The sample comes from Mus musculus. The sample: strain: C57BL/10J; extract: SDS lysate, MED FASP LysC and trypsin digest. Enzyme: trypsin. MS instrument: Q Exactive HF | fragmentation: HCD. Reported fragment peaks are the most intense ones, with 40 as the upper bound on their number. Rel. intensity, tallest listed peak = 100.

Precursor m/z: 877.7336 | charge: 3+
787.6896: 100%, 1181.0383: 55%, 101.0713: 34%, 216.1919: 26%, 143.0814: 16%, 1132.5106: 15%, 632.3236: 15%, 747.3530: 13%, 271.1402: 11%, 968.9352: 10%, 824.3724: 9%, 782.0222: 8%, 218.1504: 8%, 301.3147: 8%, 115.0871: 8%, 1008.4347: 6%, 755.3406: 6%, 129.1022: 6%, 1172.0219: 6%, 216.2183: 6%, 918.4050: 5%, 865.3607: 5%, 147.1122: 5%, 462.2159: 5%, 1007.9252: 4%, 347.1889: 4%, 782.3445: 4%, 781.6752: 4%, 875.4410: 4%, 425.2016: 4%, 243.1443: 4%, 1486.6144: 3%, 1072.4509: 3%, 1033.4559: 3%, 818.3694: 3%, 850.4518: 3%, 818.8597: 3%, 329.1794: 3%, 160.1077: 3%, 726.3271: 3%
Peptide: AAQPPTETAESSQAEEEKDAVDEAK, 0.99
Modifications: none
Elemental formula: C107H171N29O48
Calculated mass: 2630.1831 Da
Precursor error: -1.6 ppm
Cleavages seen: 14 of 24
From protein: Neuromodulin (Gap43, P06837)
Organism: Mus musculus
Order not shown by the fragments: P5-T6, A9-E10, S11-E17, A20-V21
Fragment matches: imm Q at 101.0713, a(2) at 115.0871, y(1)-H2O at 129.1022, b(2) at 143.0814, y(1) at 147.1122, y(2) at 218.1504, a(3) at 243.1443, b(3) at 271.1402, y(3)-H2O at 329.1794, y(3) at 347.1889, internal PPTE at 425.2016, y(4) at 462.2159, y(6) at 632.3236, y(7) at 747.3530, y(22)+++ at 787.6896, y(15)++ at 818.3694, y(8) at 875.4410, y(17)++ at 918.4050, y(18)++ at 968.9352, y(19)++ at 1033.4559, y(21)++ at 1132.5106, y(22)-H2O++ at 1172.0219, y(22)++ at 1181.0383